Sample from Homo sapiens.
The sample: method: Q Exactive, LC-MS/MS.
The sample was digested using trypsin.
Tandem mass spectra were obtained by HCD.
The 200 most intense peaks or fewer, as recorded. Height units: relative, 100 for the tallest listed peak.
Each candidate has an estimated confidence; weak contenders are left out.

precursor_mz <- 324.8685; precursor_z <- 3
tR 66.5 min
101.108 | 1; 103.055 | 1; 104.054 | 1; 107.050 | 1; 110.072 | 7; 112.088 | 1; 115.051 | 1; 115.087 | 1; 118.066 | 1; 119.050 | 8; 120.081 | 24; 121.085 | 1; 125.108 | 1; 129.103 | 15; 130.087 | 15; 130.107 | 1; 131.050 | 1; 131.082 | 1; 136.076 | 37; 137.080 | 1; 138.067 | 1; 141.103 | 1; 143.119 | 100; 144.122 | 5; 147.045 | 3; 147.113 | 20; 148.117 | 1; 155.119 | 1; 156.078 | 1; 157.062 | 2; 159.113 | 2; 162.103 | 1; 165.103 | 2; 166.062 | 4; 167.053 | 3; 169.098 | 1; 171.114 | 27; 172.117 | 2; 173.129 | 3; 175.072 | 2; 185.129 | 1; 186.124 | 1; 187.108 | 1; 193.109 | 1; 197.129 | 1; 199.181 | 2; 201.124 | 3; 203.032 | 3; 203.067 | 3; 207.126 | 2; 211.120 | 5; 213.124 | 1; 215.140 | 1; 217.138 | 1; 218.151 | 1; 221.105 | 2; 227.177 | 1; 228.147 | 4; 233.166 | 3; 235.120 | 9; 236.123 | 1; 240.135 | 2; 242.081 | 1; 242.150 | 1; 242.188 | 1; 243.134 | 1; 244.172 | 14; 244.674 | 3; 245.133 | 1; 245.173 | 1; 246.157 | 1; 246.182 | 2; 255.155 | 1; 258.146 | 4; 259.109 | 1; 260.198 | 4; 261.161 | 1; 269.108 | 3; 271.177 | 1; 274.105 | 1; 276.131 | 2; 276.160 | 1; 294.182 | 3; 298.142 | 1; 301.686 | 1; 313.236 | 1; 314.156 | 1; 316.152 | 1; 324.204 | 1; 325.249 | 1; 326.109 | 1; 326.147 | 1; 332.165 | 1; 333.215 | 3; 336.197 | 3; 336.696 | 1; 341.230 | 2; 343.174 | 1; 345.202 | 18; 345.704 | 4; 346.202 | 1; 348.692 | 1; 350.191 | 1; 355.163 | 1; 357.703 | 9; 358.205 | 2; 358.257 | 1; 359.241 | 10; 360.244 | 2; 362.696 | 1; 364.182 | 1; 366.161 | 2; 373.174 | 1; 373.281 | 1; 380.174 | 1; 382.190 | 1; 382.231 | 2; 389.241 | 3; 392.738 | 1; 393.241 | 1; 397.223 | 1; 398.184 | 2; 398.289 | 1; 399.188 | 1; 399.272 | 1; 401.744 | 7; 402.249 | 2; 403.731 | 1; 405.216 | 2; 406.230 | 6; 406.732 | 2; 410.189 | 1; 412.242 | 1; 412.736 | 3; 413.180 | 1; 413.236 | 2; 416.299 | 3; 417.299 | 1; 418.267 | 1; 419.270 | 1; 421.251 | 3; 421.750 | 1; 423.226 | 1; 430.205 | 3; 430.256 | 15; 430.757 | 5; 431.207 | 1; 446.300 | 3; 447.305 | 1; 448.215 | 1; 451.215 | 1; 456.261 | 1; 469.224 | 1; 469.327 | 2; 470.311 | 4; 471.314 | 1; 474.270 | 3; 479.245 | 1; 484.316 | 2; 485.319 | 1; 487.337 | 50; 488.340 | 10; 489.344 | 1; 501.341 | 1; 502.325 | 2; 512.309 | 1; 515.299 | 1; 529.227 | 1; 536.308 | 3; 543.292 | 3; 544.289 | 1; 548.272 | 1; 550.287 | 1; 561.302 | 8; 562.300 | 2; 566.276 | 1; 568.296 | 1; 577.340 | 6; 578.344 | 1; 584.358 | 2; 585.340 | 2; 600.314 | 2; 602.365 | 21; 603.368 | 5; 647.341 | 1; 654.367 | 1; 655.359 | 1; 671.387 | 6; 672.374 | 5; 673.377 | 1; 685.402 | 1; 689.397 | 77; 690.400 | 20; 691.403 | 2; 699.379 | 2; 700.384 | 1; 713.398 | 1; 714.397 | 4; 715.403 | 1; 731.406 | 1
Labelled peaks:
- 147.113: y1 +K
- 260.198: y2 +L
- 416.299: y3 +R
- 487.337: y4 +A
- 244.172: y4++
- 602.365: y5 +D
- 301.686: y5++
- 689.397: y6 +S
- 345.202: y6++
- 401.744: y7++ +L
- 430.256: y8++ +G
- 171.114: b2 +IG
- 713.398: b7
- 129.103: y1-H2O
- 130.087: y1-NH3
- 242.188: y2-H2O
- 398.289: y3-H2O
- 399.272: y3-NH3
- 469.327: y4-H2O
- 470.311: y4-NH3
- 584.358: y5-H2O
- 585.340: y5-NH3
- 671.387: y6-H2O
- 672.374: y6-NH3
- 336.197: y6-H2O++
- 392.738: y7-H2O++
- 421.251: y8-H2O++
- 348.692: b7-NH3++
- 143.119: a2
- 685.402: a7
- 173.129: int(LS-CO)
- 175.072: int(SD-CO)
- 201.124: int(LS)
- 203.067: int(SD)
- 228.147: int(AR)
- 240.135: int(GLS-H2O)
- 258.146: int(GLS)
- 274.105: int(SDA)
- 298.142: int(LSD-H2O)
- 316.152: int(LSD)
- 341.230: int(ARL)
- 343.174: int(DAR)
- 373.174: int(GLSD)
- 430.205: int(SDAR)
- 456.261: int(DARL)
- 101.108: imm K
- 112.088: imm R-NH3
- 130.107: y1-H2O 13C
- 144.122: a2 13C
- 148.117: y1 13C
- 172.117: b2 13C
- 244.674: y4++ 13C
- 245.173: y4++ 13C2
- 336.696: y6-H2O++ 13C
- 345.704: y6++ 13C
- 346.202: y6++ 13C2
- 393.241: y7-H2O++ 13C
- 402.249: y7++ 13C
- 417.299: y3 13C
- 421.750: y8-H2O++ 13C
- 430.757: y8++ 13C
- 431.207: int(SDAR) 13C
- 471.314: y4-NH3 13C
- 488.340: y4 13C
- 489.344: y4 13C2
- 603.368: y5 13C
- 673.377: y6-NH3 13C
- 690.400: y6 13C
- 691.403: y6 13C2
Top hit: IGLSDARLK - 0.99
Modified residues: none
Calculated mass: 971.5764 Da
Error: +7.5 ppm
From protein: Polymerase delta-interacting protein 3 (POLDIP3, Q9BY77)
Precursor neutral mass: 971.584 Da
Residues the ladder does not order: none